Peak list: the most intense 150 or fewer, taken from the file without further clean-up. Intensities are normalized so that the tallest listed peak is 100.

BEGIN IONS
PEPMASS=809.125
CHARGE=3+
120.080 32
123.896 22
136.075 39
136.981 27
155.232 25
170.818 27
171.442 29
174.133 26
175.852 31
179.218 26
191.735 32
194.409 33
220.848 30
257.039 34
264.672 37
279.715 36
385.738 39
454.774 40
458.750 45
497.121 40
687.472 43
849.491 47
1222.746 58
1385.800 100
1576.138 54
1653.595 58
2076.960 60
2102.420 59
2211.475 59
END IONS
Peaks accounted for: 385.738 [y7^2], 1222.746 [y11], 1385.800 [y12], 849.491 [y15^2], 136.075 [imm Y]
Candidates, best first:
#1 ETSLPSIIAQYPEIIGIDLKPK (possible, 60%)
Observed mass: 2424.353 Da

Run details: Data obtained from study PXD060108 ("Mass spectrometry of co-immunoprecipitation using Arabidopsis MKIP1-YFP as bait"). The specimen is from Arabidopsis thaliana. Recorded for this sample: strain: Col-0; extract: anti-YFP co-immunoprecipitate. The proteins had been digested by trypsin. MS instrument: Q Exactive. Note that fragments of known charge are reported as if singly charged.